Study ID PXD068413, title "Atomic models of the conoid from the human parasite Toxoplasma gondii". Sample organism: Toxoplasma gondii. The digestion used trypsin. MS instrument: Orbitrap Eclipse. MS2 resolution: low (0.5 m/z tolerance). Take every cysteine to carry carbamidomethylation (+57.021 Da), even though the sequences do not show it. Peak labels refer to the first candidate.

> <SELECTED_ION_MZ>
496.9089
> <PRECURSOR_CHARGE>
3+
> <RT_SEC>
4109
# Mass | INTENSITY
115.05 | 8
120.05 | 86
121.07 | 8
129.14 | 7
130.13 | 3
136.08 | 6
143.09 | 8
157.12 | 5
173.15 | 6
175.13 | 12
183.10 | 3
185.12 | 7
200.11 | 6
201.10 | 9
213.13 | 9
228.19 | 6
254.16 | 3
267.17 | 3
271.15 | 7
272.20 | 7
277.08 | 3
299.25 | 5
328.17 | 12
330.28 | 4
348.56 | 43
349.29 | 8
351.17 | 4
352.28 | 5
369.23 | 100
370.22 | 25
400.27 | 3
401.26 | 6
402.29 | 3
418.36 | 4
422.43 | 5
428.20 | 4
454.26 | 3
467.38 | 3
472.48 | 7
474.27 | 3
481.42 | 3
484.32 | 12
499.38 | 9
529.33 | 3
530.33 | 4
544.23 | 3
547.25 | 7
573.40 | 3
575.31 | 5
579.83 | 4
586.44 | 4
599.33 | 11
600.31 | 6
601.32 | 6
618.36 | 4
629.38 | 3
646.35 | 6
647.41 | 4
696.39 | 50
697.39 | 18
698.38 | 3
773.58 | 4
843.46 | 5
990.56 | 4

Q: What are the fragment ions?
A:
ion	m/z
y1	175.13
y2	272.20
y3	369.23
y4	484.32
y5	599.33
y6	696.39
y6²⁺	348.56
y7	843.46
y7²⁺	422.43
y8	990.56
b2	143.09
b3	200.11
b4	299.25
b6	499.38
b7	646.35
y1-H2O	157.12
y2-H2O	254.16
a2	115.05
immonium F	120.05
y6 iso1	697.39

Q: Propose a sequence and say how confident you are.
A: AAGVAEFFPDDPPR
Estimated confidence: near certain

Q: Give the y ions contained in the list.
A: y1, y2, y3, y4, y5, y6, y7 and y8.

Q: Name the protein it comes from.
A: Transmembrane protein (TGME49_311230, A0A125YPQ0), residues 3587 to 3600.

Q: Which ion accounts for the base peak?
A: Peak at m/z 369.23, assigned y3: the last 3 residues (PPR), charge 1+.